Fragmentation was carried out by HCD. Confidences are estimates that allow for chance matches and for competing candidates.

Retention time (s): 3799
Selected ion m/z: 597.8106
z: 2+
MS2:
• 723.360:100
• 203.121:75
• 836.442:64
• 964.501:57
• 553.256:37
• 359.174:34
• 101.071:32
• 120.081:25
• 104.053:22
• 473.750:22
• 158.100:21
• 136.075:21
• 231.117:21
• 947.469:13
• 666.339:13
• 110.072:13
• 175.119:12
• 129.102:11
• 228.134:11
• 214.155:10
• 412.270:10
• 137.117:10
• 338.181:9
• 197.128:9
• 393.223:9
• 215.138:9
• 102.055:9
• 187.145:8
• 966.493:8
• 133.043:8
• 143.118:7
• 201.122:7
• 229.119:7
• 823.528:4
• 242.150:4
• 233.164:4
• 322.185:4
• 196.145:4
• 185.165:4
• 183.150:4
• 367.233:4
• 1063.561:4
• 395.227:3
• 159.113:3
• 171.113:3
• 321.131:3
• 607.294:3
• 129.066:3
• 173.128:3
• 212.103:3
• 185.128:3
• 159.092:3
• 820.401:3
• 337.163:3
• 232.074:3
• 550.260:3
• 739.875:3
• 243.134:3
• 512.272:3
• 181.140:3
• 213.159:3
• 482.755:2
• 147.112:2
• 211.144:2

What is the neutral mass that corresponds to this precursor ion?
1193.607 Da = 2 × (m/z − 1.00728).

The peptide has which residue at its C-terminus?
Arginine [R].

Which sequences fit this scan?
MVQLGIC[+57.0215]AFR
Estimated confidence: 99%

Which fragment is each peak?
y(6) 723.36
a(2) 203.12
y(7) 836.44
y(8) 964.50
y(4) 553.26
b(3) 359.17
imm(Q) 101.07
imm(F) 120.08
imm(M) 104.05
b(2) 231.12
y(8)-17 947.47
y(5) 666.34
y(1) 175.12
internal-VQ 228.13
internal-QL-28 214.16
y(3) 393.22
imm(C(cam)) 133.04
internal-LG-28 143.12
internal-QL 242.15
y(2) 322.19
y(9) 1063.56
internal-LG 171.11
internal-C[+57.0215]A 232.07
y(8)(2+) 482.76

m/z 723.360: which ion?
The ion y(6) accounts for m/z 723.360: the last 6 residues (GICAFR), charge 1+.

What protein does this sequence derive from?
Eukaryotic translation initiation factor 3 subunit C-like protein (EIF3CL, B5ME19), residues 614 to 623 (shared; other genes: 1).